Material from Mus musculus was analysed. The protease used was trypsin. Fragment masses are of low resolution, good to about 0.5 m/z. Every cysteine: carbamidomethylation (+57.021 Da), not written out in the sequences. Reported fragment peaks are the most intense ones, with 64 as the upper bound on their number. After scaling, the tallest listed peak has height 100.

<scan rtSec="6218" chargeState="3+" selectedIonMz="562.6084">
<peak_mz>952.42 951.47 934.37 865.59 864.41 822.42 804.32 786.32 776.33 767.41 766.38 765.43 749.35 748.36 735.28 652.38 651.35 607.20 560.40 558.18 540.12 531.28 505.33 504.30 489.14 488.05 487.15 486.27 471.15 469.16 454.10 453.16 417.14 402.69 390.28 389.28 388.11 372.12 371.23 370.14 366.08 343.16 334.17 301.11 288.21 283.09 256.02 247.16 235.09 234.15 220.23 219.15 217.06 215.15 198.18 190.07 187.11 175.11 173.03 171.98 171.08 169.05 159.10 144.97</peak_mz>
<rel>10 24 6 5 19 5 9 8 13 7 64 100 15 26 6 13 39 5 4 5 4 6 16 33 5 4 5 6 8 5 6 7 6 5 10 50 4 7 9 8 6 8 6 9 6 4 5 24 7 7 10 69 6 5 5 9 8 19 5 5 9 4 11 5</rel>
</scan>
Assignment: VFSTN[Deamidated]GQSVNFDTIR
Probability correct: 0.90
Mods: deamidation on N5; Explained intensity: 69%; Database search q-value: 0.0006; Protein match: Pulmonary surfactant-associated protein A (Sftpa1, P35242); Residues: 138-152; Order taken from the database: V1-F2, T4-G6
Fragment annotation: 175.11 [y1] | 288.21 [y2] | 389.28 [y3] | 504.30 [y4] | 651.35 [y5] | 765.43 [y6] | 864.41 [y7] | 951.47 [y8] | 247.16 [b2] | 334.17 [b3] | 607.20 [b6] | 735.28 [b7] | 822.42 [b8] | 371.23 [y3-H2O] | 486.27 [y4-H2O] | 748.36 [y6-NH3] | 804.32 [b8-H2O] | 402.69 [b8-H2O++] | 219.15 [a2] | 390.28 [y3 iso1] | 652.38 [y5 iso1] | 749.35 [y6-NH3 iso1] | 766.38 [y6 iso1] | 865.59 [y7 iso1] | 952.42 [y8 iso1]